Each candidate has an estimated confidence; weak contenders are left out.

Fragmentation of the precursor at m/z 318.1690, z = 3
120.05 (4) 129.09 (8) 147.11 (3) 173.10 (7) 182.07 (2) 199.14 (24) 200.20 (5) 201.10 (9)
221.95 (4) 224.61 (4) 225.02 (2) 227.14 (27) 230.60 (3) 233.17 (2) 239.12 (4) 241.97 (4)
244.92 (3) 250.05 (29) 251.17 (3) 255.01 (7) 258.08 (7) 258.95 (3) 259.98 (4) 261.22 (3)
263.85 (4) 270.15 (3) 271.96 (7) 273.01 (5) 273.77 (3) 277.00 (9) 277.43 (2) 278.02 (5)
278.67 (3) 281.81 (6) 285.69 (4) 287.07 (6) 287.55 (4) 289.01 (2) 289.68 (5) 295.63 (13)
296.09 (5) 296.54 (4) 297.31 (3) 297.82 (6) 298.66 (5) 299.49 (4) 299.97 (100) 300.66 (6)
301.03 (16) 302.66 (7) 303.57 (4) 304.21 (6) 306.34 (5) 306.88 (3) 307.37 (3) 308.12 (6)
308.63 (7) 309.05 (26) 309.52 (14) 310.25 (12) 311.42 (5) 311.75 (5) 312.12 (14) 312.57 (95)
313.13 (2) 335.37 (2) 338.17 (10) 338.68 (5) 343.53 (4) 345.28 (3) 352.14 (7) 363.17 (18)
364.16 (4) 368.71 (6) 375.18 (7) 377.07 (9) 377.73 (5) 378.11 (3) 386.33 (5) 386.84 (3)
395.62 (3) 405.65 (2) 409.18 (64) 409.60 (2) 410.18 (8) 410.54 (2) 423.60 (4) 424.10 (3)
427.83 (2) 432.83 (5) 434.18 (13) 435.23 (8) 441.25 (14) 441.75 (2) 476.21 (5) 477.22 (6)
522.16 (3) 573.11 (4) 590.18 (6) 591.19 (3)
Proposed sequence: AKFENLCK, probability 0.99
Modifications: none
Calculated mass: 951.4848 Da
Intensity explained: 24%
Backbone bonds with an ion: 6 of 7
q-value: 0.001
Organism: Mus musculus
Residues whose order the peaks leave open: F3-E4
Fragment annotation:
* 147.11 = y1
* 250.05 = y2
* 363.17 = y3
* 477.22 = y4
* 377.07 = y6++
* 441.25 = y7++
* 476.21 = b4
* 295.63 = b5++
* 129.09 = y1-H2O
* 312.57 = parent-H2O+++
* 120.05 = immonium F
* 364.16 = y3 13C

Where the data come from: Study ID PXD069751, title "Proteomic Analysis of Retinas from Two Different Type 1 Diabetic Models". The specimen is from Mus musculus. Conditions of this sample: material: retina. Protease for the digest: trypsin. Tandem mass spectra were obtained on Orbitrap Eclipse by means of CID fragmentation. Fragment masses are of low resolution, good to about 0.5 m/z.